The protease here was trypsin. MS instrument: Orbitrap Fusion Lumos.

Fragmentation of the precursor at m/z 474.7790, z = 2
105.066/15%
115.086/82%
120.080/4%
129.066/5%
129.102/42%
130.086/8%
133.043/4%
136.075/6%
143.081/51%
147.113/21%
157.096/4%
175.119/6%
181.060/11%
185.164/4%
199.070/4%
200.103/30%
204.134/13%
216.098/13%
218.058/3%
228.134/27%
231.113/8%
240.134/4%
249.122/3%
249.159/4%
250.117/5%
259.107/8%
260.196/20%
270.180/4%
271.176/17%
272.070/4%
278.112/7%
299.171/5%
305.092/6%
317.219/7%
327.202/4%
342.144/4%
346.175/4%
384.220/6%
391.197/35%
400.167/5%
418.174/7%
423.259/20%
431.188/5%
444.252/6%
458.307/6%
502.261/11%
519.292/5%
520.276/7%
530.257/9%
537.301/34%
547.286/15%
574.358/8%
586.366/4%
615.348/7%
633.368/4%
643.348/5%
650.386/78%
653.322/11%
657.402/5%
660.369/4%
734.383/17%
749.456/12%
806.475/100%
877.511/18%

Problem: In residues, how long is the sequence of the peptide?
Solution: 9 amino acid residues.

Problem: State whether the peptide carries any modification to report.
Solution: Negative.

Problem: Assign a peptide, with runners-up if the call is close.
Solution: AAGVLNYLK
ID confidence: very high, 99%

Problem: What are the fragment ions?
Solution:
115.086,a2
129.066,int AG
129.102,y1-H2O
130.086,y1-NH3
136.075,Y immonium
143.081,b2
147.113,y1
157.096,int GV
200.103,b3
228.134,int LN
250.117,int NY-CO
260.196,y2
270.180,int GVL
271.176,a4
278.112,int NY
299.171,b4
327.202,int VLN
391.197,int LNY
423.259,y3
519.292,y4-H2O
520.276,y4-NH3
537.301,y4
650.386,y5
749.456,y6
806.475,y7
877.511,y8

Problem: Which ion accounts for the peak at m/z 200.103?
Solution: Ion b3 is the peak at m/z 200.103: the first 3 residues (AAG), charge 1+.

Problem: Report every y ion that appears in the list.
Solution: y1, y2, y3, y4, y5, y6, y7 and y8.